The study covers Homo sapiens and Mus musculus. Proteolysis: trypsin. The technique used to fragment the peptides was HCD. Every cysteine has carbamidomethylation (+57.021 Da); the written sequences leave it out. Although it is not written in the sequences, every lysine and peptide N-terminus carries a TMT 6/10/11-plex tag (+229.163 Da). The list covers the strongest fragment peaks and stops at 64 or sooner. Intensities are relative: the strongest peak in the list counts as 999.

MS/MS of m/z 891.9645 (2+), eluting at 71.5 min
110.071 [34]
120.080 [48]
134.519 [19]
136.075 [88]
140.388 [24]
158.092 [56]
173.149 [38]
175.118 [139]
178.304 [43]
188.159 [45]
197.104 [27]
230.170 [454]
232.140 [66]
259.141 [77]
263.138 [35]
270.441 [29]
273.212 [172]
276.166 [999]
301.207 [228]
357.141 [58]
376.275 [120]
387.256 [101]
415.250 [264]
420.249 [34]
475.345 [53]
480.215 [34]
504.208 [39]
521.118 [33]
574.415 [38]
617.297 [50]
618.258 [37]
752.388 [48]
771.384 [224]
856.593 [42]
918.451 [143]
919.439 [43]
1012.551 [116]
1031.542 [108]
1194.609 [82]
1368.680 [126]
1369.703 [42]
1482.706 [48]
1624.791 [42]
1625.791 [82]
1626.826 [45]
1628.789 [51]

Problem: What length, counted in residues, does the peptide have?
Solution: Peptide length = 14 residues.

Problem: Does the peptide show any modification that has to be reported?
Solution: None to report.

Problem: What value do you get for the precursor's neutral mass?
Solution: The calculation (m/z − 1.00728) × 2 returns 1781.914 Da.

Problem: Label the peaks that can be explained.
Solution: 175.118 y1+, 276.166 y2+, 752.388 y6+, 1012.551 y8+, 1368.680 y12+, 1482.706 y13+, 301.207 b1+, 415.250 b2+, 771.384 b6+, 918.451 b7+, 1031.542 b8+, 1194.609 b9+, 158.092 y1-NH3+, 259.141 y2-NH3+, 273.212 a1+, 387.256 a2+, 263.138 int(YV), 357.141 int(PGSD), 504.208 int(PGSDF), 617.297 int(PGSDFI), 120.080 immonium F, 136.075 immonium Y, 230.170 cleaved tag

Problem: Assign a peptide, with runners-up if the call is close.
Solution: ANPGSDFIYVVDTR 0.99

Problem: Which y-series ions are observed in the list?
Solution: y1, y2, y6, y8, y12 and y13.

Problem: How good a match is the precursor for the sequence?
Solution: The calculated value is m/z 891.9648, and the resulting error is -0.4 ppm.

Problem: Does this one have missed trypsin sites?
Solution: Count: 0.

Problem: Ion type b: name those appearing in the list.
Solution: b1, b2, b6, b7, b8 and b9.